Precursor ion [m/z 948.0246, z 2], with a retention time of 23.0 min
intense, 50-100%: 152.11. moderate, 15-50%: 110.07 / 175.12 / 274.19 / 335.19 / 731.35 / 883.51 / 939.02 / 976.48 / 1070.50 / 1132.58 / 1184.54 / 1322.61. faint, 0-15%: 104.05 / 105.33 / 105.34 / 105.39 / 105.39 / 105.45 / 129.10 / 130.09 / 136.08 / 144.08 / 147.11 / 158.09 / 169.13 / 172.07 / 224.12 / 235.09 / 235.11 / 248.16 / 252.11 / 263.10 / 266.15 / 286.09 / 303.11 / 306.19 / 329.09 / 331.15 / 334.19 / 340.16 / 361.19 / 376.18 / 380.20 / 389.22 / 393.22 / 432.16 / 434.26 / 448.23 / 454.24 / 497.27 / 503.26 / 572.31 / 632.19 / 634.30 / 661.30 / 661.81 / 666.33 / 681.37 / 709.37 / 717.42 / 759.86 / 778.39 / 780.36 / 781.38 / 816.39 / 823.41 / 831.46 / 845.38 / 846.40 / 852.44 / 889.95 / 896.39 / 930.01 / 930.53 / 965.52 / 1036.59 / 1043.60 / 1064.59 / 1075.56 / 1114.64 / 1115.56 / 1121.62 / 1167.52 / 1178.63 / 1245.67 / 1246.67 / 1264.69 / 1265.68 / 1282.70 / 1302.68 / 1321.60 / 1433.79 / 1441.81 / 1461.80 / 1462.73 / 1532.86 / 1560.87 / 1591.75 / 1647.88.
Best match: EPARPMVAIVGGSK(+68.03)VSTK (near certain, 99%)
Cleavages seen: 13 of 17; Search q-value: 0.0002; Protein match: Phosphoglycerate kinase (pgk, Q8XD03); Location: 180-197; Protein's organism: Escherichia coli; Observed mass: 1894.035 Da; Order taken from the database: P2-R4, P5-V7
Fragment ions: 939.02 parent-H2O++, 335.19 y3, 883.51 y17++, 147.11 y1, 104.05 immonium M, 434.26 y4, 831.46 y8, 930.53 y9, 129.10 y1-H2O, 248.16 y2, 1064.59 b10, 1265.68 b13, 1560.87 b15, 965.52 b9, 1461.80 b14, 1441.81 y14, 454.24 b4, 1114.64 y11, 1532.86 a15, 1178.63 b12, 130.09 y1-NH3, 1036.59 a10, 852.44 b8, 717.42 y6, 1043.60 y10, 1433.79 a14, 1647.88 b16, 1121.62 b11

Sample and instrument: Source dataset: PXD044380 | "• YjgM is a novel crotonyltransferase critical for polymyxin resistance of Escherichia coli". Source organism: Escherichia coli. Experimental condition: material: whole-cell protein; genotype: wild type; extract: crotonyl-lysine peptide enrichment. Protein cleavage by trypsin. Instrument = Q Exactive; fragmentation = HCD.